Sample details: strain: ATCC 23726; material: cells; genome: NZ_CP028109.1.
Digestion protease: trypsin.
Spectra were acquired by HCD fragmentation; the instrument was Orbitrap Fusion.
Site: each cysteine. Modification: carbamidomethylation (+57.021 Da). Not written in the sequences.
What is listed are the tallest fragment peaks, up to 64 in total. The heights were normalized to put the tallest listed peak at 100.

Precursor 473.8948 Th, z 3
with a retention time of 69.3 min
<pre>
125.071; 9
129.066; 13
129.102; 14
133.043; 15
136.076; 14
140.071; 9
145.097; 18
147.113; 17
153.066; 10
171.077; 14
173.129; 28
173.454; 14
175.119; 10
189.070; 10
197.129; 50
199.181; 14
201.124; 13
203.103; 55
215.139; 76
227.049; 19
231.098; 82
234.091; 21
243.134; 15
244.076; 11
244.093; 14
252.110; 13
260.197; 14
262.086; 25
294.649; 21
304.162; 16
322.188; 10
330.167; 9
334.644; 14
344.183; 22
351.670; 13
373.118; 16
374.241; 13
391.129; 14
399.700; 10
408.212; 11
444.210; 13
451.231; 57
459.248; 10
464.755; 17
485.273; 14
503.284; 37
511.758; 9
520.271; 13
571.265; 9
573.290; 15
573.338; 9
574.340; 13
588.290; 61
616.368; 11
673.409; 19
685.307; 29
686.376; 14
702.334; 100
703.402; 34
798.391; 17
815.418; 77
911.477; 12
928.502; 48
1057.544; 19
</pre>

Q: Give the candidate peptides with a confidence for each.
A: TCTELLNHFRE (prob. 99%)

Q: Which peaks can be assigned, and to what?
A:
133.043,immonium C(cam)
203.103,int TE-CO
215.139,int EL-CO
231.098,int TE
234.091,a2
243.134,int EL
244.076,b2-H2O
252.110,int NH
262.086,b2
294.649,y4^2
304.162,y2
344.183,int TEL
351.670,y5^2
373.118,int CTE-H2O
391.129,int CTE
399.700,y6-NH3^2
408.212,y6^2
451.231,y3
464.755,y7^2
520.271,y8-H2O^2
571.265,y4-NH3
588.290,y4
685.307,y5-NH3
702.334,y5
798.391,y6-NH3
815.418,y6
911.477,y7-NH3
928.502,y7
1057.544,y8